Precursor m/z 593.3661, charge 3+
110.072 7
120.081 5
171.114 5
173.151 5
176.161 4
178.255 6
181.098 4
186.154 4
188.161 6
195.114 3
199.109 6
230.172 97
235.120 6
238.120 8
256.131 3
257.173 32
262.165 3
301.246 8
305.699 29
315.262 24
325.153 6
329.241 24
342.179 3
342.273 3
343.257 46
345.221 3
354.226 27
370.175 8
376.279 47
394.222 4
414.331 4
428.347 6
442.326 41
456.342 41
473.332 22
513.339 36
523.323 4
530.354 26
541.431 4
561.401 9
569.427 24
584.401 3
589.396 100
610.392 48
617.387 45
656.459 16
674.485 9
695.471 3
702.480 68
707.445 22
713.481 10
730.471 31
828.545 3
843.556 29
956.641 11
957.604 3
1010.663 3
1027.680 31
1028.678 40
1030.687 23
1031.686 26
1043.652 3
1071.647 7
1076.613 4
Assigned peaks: 376.28: y1, 513.34: y2, 257.17: y2^2+, 610.39: y3, 305.70: y3^2+, 707.45: y4, 354.23: y4^2+, 1076.61: y8, 329.24: b1, 442.33: b2, 589.40: b3, 702.48: b4, 957.60: b7, 1071.65: b8, 301.25: a1, 414.33: a2, 561.40: a3, 674.49: a4, 1043.65: a8, 171.11: int(PT-CO), 181.10: int(PT-H2O), 195.11: int(PP), 199.11: int(PT), 235.12: int(PH), 238.12: int(PTG-H2O), 256.13: int(PTG), 370.18: int(PTGN), 110.07: immonium H, 120.08: immonium F, 230.17: intact tag
Interpretation: (+229.16)-VIFIPTGNPPHK(+229.16)
Conf.: very strong, 99%
Modified residues: a TMT 6/10/11-plex tag on the N-terminus and a TMT 6/10/11-plex tag on K12
Elemental formula: C79[13C]8H138N18[15N]2O19
Error: +6.1 ppm
Cleavages seen: 9 of 11
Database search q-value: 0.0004
From protein: Probable nicotinate-nucleotide adenylyltransferase (nadD, B8FUR7)
Protein positions: 40-51
Measured neutral mass: 1777.076 Da
Residues the ladder does not order: P5-G7
Likely also present: (+229.16)-LLLSGPK(+229.16) [z=2] - 456.34: b2, 473.33: y2, 530.35: y3, 569.43: b3, 617.39: y4, 656.46: b4, 713.48: b5, 730.47: y5, 843.56: y6

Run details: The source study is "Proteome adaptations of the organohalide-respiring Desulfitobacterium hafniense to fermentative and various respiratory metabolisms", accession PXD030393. In terms of species, the sample is from Desulfitobacterium hafniense DCB-2. Sample conditions: strain: DCB-2; material: cells; extract: OFF-Gel peptide fraction; fraction: 12. The proteins were cleaved with trypsin. Fragmentation by HCD; spectra measured on Orbitrap Fusion Lumos.